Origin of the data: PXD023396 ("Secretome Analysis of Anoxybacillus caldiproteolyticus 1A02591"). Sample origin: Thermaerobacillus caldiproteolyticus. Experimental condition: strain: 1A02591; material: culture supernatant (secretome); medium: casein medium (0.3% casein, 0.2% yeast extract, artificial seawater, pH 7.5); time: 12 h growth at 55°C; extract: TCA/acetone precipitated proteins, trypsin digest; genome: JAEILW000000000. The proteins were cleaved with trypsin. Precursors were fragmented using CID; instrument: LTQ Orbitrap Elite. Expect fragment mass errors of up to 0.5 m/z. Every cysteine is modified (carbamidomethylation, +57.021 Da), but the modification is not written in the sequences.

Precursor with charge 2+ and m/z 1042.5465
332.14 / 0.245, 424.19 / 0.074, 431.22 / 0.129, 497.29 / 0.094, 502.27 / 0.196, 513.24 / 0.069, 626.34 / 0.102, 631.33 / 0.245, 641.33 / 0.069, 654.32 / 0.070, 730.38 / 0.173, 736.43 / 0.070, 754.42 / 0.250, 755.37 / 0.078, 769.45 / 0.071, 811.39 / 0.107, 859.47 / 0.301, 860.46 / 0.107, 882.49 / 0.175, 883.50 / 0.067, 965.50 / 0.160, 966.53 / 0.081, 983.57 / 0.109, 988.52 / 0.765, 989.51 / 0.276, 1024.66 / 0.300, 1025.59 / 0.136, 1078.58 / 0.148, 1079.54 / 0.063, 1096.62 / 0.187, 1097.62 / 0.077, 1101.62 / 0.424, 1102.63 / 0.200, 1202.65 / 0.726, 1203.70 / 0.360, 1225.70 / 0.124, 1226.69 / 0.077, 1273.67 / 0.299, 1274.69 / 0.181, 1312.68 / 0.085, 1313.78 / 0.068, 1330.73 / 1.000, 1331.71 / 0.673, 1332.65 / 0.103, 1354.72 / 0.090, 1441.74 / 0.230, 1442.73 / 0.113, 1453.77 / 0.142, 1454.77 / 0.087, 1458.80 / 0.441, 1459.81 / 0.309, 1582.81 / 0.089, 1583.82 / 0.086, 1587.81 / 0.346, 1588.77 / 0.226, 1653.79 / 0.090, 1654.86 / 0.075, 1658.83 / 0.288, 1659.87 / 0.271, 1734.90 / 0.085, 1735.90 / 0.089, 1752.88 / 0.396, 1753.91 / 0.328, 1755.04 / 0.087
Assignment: IAGALAEQGATLEEVEAVANK
Assignment confidence: 99%
Close rivals: none found
Elemental formula: C89H150N24O33
Calculated monoisotopic mass: 2083.0797 Da
Precursor error: -0.6 ppm
Source protein: phosphoenolpyruvate--glycerone phosphotransferase (HNR31_002858, A0A7V9Z8K9)
Precursor neutral mass: 2083.078 Da
Fragment matches: 332.14 is y3+ | 431.22 is y4+ | 497.29 is b6+ | 502.27 is y5+ | 626.34 is b7+ | 631.33 is y6+ | 730.38 is y7+ | 736.43 is b8-H2O+ | 754.42 is b8+ | 755.37 is b8+ iso1 | 811.39 is b9+ | 859.47 is y8+ | 860.46 is y8+ iso1 | 882.49 is b10+ | 883.50 is b10+ iso1 | 965.50 is b11-H2O+ | 983.57 is b11+ | 988.52 is y9+ | 989.51 is y9+ iso1 | 1078.58 is b12-H2O+ | 1096.62 is b12+ | 1097.62 is b12+ iso1 | 1101.62 is y10+ | 1102.63 is y10+ iso1 | 1202.65 is y11+ | 1203.70 is y11+ iso1 | 1225.70 is b13+ | 1226.69 is b13+ iso1 | 1273.67 is y12+ | 1274.69 is y12+ iso1 | 1312.68 is y13-H2O+ | 1313.78 is y13-H2O+ iso1 | 1330.73 is y13+ | 1331.71 is y13+ iso1 | 1354.72 is b14+ | 1441.74 is y14-NH3+ | 1442.73 is y14-NH3+ iso1 | 1453.77 is b15+ | 1454.77 is b15+ iso1 | 1458.80 is y14+ | 1459.81 is y14+ iso1 | 1582.81 is b16+ | 1583.82 is b16+ iso1 | 1587.81 is y15+ | 1588.77 is y15+ iso1 | 1653.79 is b17+ | 1654.86 is b17+ iso1 | 1658.83 is y16+ | 1659.87 is y16+ iso1 | 1734.90 is b18-H2O+ | 1752.88 is b18+ | 1753.91 is b18+ iso1